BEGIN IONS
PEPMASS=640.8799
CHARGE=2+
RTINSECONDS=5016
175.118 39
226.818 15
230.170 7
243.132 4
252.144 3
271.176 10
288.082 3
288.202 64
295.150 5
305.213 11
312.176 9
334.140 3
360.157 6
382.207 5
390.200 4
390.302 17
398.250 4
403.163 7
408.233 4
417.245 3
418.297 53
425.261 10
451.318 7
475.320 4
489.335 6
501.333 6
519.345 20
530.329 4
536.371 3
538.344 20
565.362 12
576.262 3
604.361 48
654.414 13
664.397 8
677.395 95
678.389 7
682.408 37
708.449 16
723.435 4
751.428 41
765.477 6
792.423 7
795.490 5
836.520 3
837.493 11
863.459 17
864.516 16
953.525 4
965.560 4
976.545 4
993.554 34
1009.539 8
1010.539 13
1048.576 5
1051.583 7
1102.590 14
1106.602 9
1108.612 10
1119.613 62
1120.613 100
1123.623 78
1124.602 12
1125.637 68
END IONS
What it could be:
  (tmtpro)-IADFIEIR 0.99
Elemental formula: C53[13C]7H98N12[15N]2O16
Calculated mass: 1279.7461 Da
Precursor mass error: -0.6 ppm
Matched intensity: 42%
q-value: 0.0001
Neutral mass: 1279.745 Da
Stretches of unproven order: none
Fragment assignments:
  175.118 y1
  288.202 y2
  417.245 y3
  530.329 y4
  677.395 y5
  792.423 y6
  863.459 y7
  418.297 b1
  489.335 b2
  604.361 b3
  751.428 b4
  864.516 b5
  993.554 b6
  271.176 y2-NH3
  390.302 a1
  723.435 a4
  836.520 a5
  965.560 a6
  334.140 int ADF
  390.200 int FIE
  305.213 whole tag

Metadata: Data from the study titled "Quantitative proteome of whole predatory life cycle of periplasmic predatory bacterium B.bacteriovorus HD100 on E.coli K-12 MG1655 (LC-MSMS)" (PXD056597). Material from Bdellovibrio bacteriovorus HD100 was analysed. The sample: strain: HD100 and K-12 MG1655; material: cell pellet; genotype: wild type; medium: Ca/HEPES buffer. The proteins had been digested by trypsin. Note that the instrument was Orbitrap Fusion Lumos.